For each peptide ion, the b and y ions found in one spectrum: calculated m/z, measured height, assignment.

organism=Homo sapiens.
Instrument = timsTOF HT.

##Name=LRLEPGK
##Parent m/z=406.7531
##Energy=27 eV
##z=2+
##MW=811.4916
#m/z intensité attribution
270.192 4644 b2
301.187 8213 y3
383.277 4072 b3
430.230 5928 y4
512.319 10000 b4
543.314 3286 y5
609.372 6431 b5
666.393 6069 b6
699.415 2644 y6
$$$$

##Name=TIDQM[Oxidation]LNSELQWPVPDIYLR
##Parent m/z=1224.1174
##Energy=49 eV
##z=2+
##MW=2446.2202
#m/z intensité attribution
288.203 5522 y2
451.266 2460 y3
458.225 2944 b4
564.350 2783 y4
605.260 4636 b5
679.377 1653 y5
718.344 3547 b6
776.430 9478 y6
832.387 1936 b7
875.499 3386 y7
919.419 3428 b8
972.551 10000 y8
1048.462 2822 b9
1158.631 3186 y9
1161.546 2783 b10
1286.689 1290 y10
1289.604 1532 b11
1399.773 2017 y11
1475.683 1210 b12
1528.816 1854 y12
$$$$

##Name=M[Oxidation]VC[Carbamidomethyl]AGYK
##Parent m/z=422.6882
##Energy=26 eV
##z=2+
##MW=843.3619
#m/z intensité attribution
310.176 2742 y2
367.198 2944 y3
438.235 5752 y4
598.265 10000 y5
697.334 3845 y6
$$$$

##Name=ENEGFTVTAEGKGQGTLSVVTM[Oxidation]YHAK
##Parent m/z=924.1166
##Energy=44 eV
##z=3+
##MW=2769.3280
#m/z intensité attribution
218.150 3118 y2
244.093 3118 b2
355.209 2118 y3
373.135 2588 b3
430.157 3059 b4
433.215 4587 y7^2+
518.272 6704 y4
526.266 3647 y9^2+
577.225 4058 b5
582.808 2471 y10^2+
665.308 2705 y5
678.273 1824 b6
724.836 3999 b14^2+
753.347 2294 b15^2+
754.382 3176 y14^2+
766.355 2825 y6
777.341 1705 b7
803.871 5000 b16^2+
818.430 1412 y15^2+
846.941 3647 y16^2+
865.424 4412 y7
878.389 4177 b8
911.462 3706 y17^2+
946.980 3411 y18^2+
953.463 2294 b19^2+
964.492 1530 y8
997.504 10000 y19^2+
1047.038 9531 y20^2+
1051.524 4294 y9
1097.562 5059 y21^2+
1164.608 3530 y10
1171.096 3647 y22^2+
1199.607 5410 y23^2+
1263.585 2705 b12
1264.129 3293 y24^2+
$$$$

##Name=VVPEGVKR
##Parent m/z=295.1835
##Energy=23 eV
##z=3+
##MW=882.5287
#m/z intensité attribution
303.214 6807 y2
402.282 4539 y3
459.304 9326 y4
588.346 10000 y5
685.399 3276 y6
$$$$